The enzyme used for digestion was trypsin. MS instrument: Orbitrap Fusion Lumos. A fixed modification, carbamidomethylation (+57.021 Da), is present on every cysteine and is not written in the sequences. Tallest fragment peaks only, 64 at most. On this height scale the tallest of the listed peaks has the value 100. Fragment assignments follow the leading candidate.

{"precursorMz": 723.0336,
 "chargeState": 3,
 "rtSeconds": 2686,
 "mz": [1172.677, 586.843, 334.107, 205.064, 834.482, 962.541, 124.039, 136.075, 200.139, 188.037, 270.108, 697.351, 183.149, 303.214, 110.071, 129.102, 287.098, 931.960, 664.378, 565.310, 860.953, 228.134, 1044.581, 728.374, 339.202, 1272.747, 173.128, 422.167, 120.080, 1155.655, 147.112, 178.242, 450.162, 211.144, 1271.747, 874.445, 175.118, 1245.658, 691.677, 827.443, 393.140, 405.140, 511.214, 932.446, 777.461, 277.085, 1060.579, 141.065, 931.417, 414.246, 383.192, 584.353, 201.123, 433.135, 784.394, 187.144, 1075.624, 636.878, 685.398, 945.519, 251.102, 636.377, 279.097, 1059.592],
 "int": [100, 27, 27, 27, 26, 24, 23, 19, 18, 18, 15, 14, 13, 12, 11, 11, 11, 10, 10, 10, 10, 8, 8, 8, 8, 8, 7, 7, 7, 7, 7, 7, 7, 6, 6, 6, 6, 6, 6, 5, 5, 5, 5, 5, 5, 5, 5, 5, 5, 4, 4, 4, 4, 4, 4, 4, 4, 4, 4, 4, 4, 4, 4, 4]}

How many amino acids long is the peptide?
Residue count: 19.

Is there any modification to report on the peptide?
Yes, modified as follows: oxidation on M2.

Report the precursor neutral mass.
2166.079 Da, found by subtracting 1.00728 from the m/z and multiplying the difference by 3.

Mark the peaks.
147.112  y1
303.214  y2
565.310  y4
664.378  y5
777.461  y6
834.482  y7
962.541  y8
1075.624  y9
1172.677  y10
586.843  y10++
1271.747  y11
636.377  y11++
860.953  y15++
205.064  b2
334.107  b3
129.102  y1-H2O
945.519  y8-NH3
1155.655  y10-NH3
141.065  b2-CH4SO
270.108  b3-CH4SO
383.192  b4-CH4SO
931.417  b9-CH4SO
183.149  int(PI-CO)
211.144  int(PI)
251.102  int(DY-CO)
277.085  int(M(ox)E)
279.097  int(DY)
287.098  int(GND)
339.202  int(PIQ)
393.140  int(NDY)
450.162  int(GNDY)
120.080  F immonium
136.075  Y immonium
636.878  y11++ M+1
1272.747  y11 M+1

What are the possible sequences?
GM(ox)ELGNDYVPIQGLVFDRK
How sure: almost certain, 99%

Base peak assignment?
m/z 1172.677 is due to y10, that is, the last 10 residues (PIQGLVFDRK), charge 1+.